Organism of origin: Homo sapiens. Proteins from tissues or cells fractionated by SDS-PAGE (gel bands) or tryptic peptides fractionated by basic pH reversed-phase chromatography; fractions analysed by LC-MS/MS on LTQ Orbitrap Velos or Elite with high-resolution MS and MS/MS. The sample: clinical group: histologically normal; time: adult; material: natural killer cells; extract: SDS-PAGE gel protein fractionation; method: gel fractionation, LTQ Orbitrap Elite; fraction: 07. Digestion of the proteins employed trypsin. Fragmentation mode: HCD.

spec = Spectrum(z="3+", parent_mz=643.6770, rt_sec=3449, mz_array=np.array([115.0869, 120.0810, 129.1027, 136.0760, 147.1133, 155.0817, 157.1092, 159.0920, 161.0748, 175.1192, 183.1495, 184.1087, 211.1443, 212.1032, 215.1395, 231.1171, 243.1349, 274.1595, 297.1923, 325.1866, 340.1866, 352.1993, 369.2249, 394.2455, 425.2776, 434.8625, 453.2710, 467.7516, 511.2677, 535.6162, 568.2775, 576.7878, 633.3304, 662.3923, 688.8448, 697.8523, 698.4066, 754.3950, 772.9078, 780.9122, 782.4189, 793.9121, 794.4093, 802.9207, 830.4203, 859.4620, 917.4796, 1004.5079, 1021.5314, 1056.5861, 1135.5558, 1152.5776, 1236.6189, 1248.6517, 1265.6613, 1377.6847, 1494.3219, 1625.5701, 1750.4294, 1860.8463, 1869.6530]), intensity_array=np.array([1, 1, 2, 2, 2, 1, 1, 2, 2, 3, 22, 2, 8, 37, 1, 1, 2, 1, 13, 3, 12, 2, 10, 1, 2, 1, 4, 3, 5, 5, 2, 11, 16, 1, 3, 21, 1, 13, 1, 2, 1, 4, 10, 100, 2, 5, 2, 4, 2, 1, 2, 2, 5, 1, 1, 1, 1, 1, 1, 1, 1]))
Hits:
  GGPLPLEIMSGGGTHRPPR - secure, 99%
PTMs: none
Matched intensity: 88%
Protein: Unconventional myosin-If (MYO1F, O00160)
Protein positions: 964-982
Organism: Homo sapiens
Observed mass: 1928.009 Da
Labelled peaks: 155.0817 = GP internal; 157.1092 = y1-18; 175.1192 = y1; 183.1495 = PL-28 internal; 184.1087 = a3; 211.1443 = PL internal; 212.1032 = b3; 215.1395 = LE-28 internal; 243.1349 = LE internal; 297.1923 = a4; 325.1866 = b4; 340.1866 = PLE internal; 352.1993 = y3-17; 369.2249 = y3; 453.2710 = LPLE internal; 467.7516 = y9(2+); 511.2677 = y10(2+); 568.2775 = y11-17(2+); 576.7878 = y11(2+); 633.3304 = y12(2+); 662.3923 = y5; 688.8448 = y13-18(2+); 697.8523 = y13(2+); 754.3950 = y14(2+); 793.9121 = y15-18(2+); 794.4093 = y15-17(2+); 802.9207 = y15(2+); 859.4620 = y16(2+); 917.4796 = y9-17; 1004.5079 = y10-17; 1021.5314 = y10; 1152.5776 = y11; 1265.6613 = y12; 1377.6847 = y13-17